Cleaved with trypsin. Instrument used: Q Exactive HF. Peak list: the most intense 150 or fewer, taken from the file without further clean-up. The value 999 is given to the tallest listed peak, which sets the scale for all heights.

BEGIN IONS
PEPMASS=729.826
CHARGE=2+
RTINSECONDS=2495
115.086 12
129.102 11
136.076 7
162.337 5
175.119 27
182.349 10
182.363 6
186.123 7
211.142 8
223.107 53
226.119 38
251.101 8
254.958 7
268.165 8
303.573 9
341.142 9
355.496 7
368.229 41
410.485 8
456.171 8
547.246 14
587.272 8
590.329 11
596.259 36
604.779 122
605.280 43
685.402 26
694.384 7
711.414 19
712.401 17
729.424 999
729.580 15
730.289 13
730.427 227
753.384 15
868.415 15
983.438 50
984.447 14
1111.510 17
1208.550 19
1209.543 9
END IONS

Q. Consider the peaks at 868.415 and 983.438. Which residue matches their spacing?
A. Spacing 115.023 -> aspartate (D), residue mass 115.027.

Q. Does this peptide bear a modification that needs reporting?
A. No, none to report.

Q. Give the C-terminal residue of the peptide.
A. Arginine, written R.

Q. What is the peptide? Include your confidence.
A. SYPQDDYSNLTR
Match confidence: 99%
Close rivals: nothing close

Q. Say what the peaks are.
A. 136.076 (immonium Y), 175.119 (y1), 223.107 (a2), 226.119 (internal PQ), 251.101 (b2), 341.142 (internal PQD), 456.171 (internal PQDD), 547.246 (y9-18^2+), 590.329 (y5), 596.259 (y10-17^2+), 604.779 (y10^2+), 605.280 (y10^2+ isotope), 753.384 (y6), 868.415 (y7), 983.438 (y8), 984.447 (y8 isotope), 1111.510 (y9), 1208.550 (y10)